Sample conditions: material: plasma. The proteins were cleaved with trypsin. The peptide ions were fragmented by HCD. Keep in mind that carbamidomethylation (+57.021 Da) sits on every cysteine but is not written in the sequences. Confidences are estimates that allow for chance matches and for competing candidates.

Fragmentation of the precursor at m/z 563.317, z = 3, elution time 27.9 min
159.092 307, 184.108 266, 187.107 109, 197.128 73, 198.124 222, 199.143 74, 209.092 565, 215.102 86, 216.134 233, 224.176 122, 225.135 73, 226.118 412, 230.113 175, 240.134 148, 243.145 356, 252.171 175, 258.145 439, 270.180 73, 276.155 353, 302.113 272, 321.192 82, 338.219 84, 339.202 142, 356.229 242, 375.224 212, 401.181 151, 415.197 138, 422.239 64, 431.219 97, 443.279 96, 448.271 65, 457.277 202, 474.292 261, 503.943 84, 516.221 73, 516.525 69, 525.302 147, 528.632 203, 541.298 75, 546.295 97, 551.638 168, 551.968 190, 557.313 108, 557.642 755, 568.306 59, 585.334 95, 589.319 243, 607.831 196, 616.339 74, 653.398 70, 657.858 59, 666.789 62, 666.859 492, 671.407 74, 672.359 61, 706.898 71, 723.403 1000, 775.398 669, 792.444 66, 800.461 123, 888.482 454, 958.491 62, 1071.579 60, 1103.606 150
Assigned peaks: 276.16 (y2+ +EK), 375.22 (y3+ +V), 474.29 (y4+ +V), 589.32 (y5+ +D), 775.40 (y6+ +W), 888.48 (y7+ +I), 1103.61 (y9+ +SK), 616.34 (y10++ +Q), 666.86 (y11++ +T), 723.40 (y12++ +L), 525.30 (y13+++ +K), 243.15 (b2+ +NK), 356.23 (b3+ +L), 457.28 (b4+ +T), 585.33 (b5+ +Q), 800.46 (b7+ +SK), 607.83 (b10++ +IWD), 706.90 (b12++ +VV), 258.15 (y2-H2O+), 657.86 (y11-H2O++), 225.14 (b2-H2O+), 226.12 (b2-NH3+), 338.22 (b3-H2O+), 339.20 (b3-NH3+), 568.31 (b5-NH3+), 448.27 (b8-H2O++), 557.31 (parent-H2O+++), 557.64 (parent-NH3+++), 187.11 (int DV-CO), 198.12 (int SK-H2O), 199.14 (int VV), 215.10 (int DV), 216.13 (int SK), 230.11 (int TQ), 302.11 (int WD), 401.18 (int WDV), 415.20 (int IWD), 159.09 (Imm-W)
Ranked matches:
* NKLTQSKIWDVVEK	very high, 99%
PTMs: none; Monoisotopic mass: 1686.9305 Da; Bonds covered: 11 of 13; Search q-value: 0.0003; Precursor neutral mass: 1686.929 Da; Order not shown by the fragments: S6-K7, E13-K14